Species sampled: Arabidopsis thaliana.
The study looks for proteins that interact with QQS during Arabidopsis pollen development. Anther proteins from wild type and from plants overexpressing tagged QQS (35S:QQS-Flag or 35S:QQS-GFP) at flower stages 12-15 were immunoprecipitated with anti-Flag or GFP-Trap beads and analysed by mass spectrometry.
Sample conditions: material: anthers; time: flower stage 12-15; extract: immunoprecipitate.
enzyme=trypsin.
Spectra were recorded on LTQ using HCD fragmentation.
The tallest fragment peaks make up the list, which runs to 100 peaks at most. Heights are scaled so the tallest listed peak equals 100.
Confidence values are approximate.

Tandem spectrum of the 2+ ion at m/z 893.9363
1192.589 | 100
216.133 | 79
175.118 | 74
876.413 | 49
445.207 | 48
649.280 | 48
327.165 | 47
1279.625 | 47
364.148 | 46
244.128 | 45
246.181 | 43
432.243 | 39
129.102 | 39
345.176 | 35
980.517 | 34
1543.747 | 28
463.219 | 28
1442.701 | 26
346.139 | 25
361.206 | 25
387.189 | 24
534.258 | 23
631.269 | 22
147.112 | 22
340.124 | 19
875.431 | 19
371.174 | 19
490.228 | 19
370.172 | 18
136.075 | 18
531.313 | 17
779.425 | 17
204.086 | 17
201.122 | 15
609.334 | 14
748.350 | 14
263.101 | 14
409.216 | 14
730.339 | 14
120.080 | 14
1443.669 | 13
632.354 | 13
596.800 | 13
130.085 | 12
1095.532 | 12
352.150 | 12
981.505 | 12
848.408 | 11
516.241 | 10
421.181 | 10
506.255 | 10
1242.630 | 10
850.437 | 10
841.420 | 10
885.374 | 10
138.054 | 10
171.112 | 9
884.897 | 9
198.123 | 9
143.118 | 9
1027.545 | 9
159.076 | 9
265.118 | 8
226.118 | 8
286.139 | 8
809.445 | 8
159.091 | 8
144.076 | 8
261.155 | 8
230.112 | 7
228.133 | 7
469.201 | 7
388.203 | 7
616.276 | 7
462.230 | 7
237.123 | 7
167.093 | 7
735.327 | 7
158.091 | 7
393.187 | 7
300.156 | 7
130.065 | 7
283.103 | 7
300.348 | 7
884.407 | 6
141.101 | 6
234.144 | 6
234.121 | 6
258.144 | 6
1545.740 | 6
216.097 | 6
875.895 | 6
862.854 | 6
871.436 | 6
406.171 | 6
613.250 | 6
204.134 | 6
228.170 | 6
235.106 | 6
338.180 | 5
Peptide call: [Carbamidomethyl]-SVTYSPDGNTVTVAYR, likely, 70%; or something unlisted, unlikely, 30%
Marked peaks:
m/z 175.118: y_1
m/z 338.180: y_2
m/z 409.216: y_3
m/z 609.334: y_5
m/z 809.445: y_7
m/z 980.517: y_9
m/z 1095.532: y_10
m/z 1192.589: y_11
m/z 596.800: y_11++
m/z 1279.625: y_12
m/z 1442.701: y_13
m/z 1543.747: y_14
m/z 244.128: b_2
m/z 345.176: b_3
m/z 158.091: y_1-NH3
m/z 226.118: b_2-H2O
m/z 327.165: b_3-H2O
m/z 490.228: b_4-H2O
m/z 216.133: a_2
m/z 352.150: int. TYS
m/z 136.075: Imm-Y